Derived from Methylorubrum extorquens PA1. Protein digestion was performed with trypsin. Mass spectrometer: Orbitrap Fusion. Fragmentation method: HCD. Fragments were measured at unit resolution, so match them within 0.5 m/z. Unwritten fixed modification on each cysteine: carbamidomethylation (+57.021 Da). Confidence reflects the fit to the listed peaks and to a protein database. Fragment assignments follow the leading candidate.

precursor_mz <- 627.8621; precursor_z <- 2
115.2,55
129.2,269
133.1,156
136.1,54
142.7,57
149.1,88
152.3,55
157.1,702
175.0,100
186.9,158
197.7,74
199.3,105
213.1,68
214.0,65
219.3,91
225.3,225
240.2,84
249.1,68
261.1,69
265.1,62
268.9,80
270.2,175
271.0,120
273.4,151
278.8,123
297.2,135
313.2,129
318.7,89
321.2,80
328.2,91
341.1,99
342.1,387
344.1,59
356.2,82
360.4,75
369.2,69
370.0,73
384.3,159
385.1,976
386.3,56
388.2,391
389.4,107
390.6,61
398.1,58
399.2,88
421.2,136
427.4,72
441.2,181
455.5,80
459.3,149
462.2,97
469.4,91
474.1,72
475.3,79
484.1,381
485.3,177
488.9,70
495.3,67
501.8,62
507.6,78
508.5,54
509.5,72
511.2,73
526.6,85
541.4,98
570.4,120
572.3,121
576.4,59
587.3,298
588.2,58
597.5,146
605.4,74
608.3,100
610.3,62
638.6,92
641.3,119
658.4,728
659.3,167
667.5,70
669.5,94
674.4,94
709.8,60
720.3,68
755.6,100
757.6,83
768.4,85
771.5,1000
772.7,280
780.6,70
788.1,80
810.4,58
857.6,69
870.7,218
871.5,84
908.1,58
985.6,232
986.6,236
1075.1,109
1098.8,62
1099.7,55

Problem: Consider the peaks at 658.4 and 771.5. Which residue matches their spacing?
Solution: It works out to 113.1, which fits leucine or isoleucine (L/I) (residue mass 113.1).

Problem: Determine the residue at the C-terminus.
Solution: Arginine, written R.

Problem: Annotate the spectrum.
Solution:
ion	m/z
a1+	129.2
b1+	157.1
y1+	175.0
b2+	270.2
y3-H2O+	313.2
b3+	385.1
y4+	388.2
y4+ isotope	389.4
y5-H2O+	441.2
y5+	459.3
b4+	484.1
y6+	587.3
y6+ isotope	588.2
b5+	597.5
y7+	658.4
y7+ isotope	659.3
y8+	771.5
y8+ isotope	772.7
y9+	870.7
y9+ isotope	871.5
y10+	985.6
y11+	1098.8
y11+ isotope	1099.7

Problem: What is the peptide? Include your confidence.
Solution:
1) [+43.0058]-LLDVIAQAGGVR [0.90]

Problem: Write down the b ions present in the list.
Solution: b1, b2, b3, b4 and b5.